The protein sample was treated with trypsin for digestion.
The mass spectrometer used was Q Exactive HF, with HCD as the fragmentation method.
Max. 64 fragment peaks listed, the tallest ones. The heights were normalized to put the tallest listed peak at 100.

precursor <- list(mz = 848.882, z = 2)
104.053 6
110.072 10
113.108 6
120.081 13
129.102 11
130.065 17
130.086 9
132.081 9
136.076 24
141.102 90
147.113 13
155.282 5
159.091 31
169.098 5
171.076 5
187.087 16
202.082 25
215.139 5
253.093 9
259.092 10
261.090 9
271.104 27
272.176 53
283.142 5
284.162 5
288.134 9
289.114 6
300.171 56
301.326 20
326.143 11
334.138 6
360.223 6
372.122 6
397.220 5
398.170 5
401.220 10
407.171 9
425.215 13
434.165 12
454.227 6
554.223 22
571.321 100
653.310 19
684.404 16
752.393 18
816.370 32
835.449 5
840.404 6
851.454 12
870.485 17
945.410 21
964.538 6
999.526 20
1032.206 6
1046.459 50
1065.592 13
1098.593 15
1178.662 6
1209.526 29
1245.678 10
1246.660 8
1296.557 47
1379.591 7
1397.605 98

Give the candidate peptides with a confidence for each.
IWTSYTEYVFCRE
Confidence in the match: fairly high, 90%
Lower-ranked matches: -

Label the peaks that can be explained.
120.081 Imm-F, 136.076 Imm-Y, 159.091 Imm-W, 272.176 a2, 288.134 internal WT, 300.171 b2, 401.220 b3, 407.171 y3, 653.310 y5, 816.370 y6, 945.410 y7, 1046.459 y8, 1209.526 y9, 1296.557 y10, 1379.591 y11-H2O, 1397.605 y11
Likely co-fragmented peptide: NSSYFVEWIPNNVK, 2+, precursor 848.92. Ions: 147.113 y1, 202.082 b2, 289.114 b3, 360.223 y3, 571.321 y5, 684.404 y6, 870.485 y7, 999.526 y8, 1098.593 y9